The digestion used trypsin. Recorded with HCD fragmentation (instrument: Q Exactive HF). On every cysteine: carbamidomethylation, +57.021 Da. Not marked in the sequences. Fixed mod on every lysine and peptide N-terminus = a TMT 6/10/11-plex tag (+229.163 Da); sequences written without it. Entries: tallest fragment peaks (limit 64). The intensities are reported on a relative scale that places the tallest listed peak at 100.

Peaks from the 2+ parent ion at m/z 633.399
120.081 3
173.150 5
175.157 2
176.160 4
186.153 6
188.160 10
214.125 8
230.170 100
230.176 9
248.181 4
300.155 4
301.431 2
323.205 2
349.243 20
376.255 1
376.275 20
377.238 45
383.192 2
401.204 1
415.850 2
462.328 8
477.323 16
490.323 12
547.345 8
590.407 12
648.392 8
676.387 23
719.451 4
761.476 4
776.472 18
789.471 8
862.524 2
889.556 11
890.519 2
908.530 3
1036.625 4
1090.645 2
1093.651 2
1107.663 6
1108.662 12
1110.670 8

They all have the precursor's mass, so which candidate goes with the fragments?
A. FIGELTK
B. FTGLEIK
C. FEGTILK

Answer: A
Matched b and y ions by option: 12 for A, 5 for B and 4 for C.

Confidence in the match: 0.99
Fragment ions:
- 230.170: whole tag
- 377.238: b1+
- 676.387: b4+
- 349.243: a1+
- 376.275: y1+
- 776.472: y5+
- 477.323: y2+
- 590.407: y3+
- 490.323: b2+
- 889.556: y6+
- 648.392: a4+
- 789.471: b5+
- 547.345: b3+
- 462.328: a2+
- 300.155: internal IGE
- 719.451: y4+
- 761.476: a5+
- 120.081: imm. F
- 890.519: b6+
- 862.524: a6+
- 401.204: internal GELT